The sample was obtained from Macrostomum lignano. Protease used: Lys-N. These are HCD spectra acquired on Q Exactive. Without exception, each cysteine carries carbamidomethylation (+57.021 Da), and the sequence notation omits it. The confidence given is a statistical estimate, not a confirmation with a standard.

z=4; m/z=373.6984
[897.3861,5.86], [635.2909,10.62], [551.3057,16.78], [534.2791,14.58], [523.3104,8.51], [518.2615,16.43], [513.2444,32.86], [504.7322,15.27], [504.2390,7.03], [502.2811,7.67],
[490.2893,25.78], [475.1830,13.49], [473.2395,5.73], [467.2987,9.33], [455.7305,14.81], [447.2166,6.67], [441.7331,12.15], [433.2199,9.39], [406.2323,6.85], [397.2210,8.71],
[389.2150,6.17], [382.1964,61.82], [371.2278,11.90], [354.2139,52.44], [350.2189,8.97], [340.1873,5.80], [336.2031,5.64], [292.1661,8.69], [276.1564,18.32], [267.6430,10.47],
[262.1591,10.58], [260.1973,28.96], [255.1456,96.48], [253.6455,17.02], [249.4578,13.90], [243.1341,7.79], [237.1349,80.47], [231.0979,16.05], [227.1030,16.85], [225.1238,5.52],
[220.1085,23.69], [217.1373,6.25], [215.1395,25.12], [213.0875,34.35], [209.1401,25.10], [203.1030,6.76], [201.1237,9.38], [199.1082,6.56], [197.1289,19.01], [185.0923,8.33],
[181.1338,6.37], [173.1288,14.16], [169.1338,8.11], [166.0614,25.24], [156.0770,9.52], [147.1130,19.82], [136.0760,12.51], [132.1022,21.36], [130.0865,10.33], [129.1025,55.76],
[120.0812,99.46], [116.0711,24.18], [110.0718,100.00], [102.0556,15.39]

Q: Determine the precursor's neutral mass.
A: The m/z less the proton mass (1.00728), all multiplied by 4, is 1490.764 Da.

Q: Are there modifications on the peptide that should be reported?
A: No, nothing to report.

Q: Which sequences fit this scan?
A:
1. KERHPDFDIVHV [99%]

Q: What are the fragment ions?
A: 102.0556 [imm. E] | 110.0718 [imm. H] | 120.0812 [imm. F] | 185.0923 [PD-CO internal] | 213.0875 [PD internal] | 237.1349 [y(2)-H2O+] | 255.1456 [y(2)+] | 267.6430 [b(4)-NH3++] | 276.1564 [b(4)++] | 336.2031 [y(3)-H2O+] | 350.2189 [IVH internal] | 354.2139 [y(3)+] | 382.1964 [b(6)++] | 397.2210 [b(3)-NH3+] | 447.2166 [b(7)-NH3++] | 455.7305 [b(7)++] | 467.2987 [y(4)+] | 475.1830 [PDFD internal] | 504.2390 [b(8)-H2O++] | 504.7322 [b(8)-NH3++] | 513.2444 [b(8)++] | 523.3104 [a(4)+] | 534.2791 [b(4)-NH3+] | 551.3057 [b(4)+]

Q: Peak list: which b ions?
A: b4, b6, b7 and b8.

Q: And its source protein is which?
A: S4 RNA-binding domain-containing protein (A0A1I8J519), residues 504 to 515 (other genes whose proteins hold it: 3).

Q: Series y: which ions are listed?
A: y2, y3 and y4.

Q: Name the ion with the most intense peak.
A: The peak at m/z 110.0718 is the ion imm. H, which here means the immonium ion of histidine.